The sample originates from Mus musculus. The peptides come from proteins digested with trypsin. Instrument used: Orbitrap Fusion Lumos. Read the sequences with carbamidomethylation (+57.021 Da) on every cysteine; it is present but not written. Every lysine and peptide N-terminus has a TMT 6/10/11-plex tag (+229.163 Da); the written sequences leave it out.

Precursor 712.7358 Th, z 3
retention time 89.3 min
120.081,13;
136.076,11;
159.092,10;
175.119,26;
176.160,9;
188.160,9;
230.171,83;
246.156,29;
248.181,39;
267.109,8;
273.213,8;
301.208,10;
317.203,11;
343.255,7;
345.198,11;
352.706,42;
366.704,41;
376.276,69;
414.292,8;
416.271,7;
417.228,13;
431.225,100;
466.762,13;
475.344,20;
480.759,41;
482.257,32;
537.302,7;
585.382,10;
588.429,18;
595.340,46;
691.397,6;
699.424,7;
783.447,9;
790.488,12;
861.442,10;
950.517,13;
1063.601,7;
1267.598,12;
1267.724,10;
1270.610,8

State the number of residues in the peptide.
The peptide has 14 residues.

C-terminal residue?
Lysine [K].

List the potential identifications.
1. DHLHEVLLCSDLVK [confident, 99%]

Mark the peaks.
tag ion (230.171), HE internal (267.109), a(1) (317.203), b(1) (345.198), b(4)²⁺ (366.704), y(1) (376.276), b(5)²⁺ (431.225), y(6)-H2O²⁺ (466.762), y(2) (475.344), b(6)²⁺ (480.759), b(2) (482.257), b(7)²⁺ (537.302), y(3) (588.429), b(3) (595.340), y(5) (790.488), b(5) (861.442), y(6) (950.517), y(7) (1063.601)

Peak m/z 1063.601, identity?
Ion: y(7). m/z: 1063.601. Corresponds to the last 7 residues (LCSDLVK), charge 1+.